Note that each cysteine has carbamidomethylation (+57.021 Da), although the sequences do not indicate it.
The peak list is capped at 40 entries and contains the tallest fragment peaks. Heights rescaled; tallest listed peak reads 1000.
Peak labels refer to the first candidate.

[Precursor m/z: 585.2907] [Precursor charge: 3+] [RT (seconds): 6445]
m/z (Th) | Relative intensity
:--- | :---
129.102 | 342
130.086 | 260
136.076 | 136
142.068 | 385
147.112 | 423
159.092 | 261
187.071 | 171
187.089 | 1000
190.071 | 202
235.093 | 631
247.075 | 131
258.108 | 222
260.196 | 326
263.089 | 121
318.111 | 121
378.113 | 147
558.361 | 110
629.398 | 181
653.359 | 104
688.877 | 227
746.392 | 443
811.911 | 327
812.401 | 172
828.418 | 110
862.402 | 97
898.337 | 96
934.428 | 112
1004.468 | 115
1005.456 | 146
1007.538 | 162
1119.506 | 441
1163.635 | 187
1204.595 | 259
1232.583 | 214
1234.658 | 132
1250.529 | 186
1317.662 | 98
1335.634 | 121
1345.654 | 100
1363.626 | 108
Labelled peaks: 147.11 y1 +K; 260.20 y2 +I; 558.36 y5 +ANI; 629.40 y6 +A; 1007.54 y9 +E[+21.9819]QV; 1163.64 y11 +GV; 1234.66 y12 +A; 653.36 y13(2+) +A; 688.88 y14(2+) +A; 746.39 y15(2+) +D; 811.91 y16(2+) +M; 263.09 b2 +MM; 378.11 b3 +D; 898.34 b9; 129.10 y1-H2O; 130.09 y1-NH3; 1250.53 b13-NH3; 235.09 a2; 187.07 internal-DA; 247.08 internal-MD; 258.11 internal-DAA; 318.11 internal-MDA
Call: MMDAAAGVEQVAANIIK, carrying a sodium ion in place of a proton (+21.982 Da) at an undetermined site
Reliability: 90%
Protein: PTS system mannose-specific EIIAB component (IGS65_009095, A0AAX1K2V9); Taxon: Streptococcus mutans; Observed mass: 1752.850 Da

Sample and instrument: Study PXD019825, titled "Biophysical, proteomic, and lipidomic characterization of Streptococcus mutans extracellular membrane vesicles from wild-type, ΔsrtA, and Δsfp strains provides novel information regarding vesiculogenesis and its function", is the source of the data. Origin (species): Streptococcus mutans serotype C. Experimental condition: material: cytoplasmic membrane; medium: Terleckyj defined medium; genotype: srtA deletion. Protease: trypsin. Which instrument? Q Exactive HF.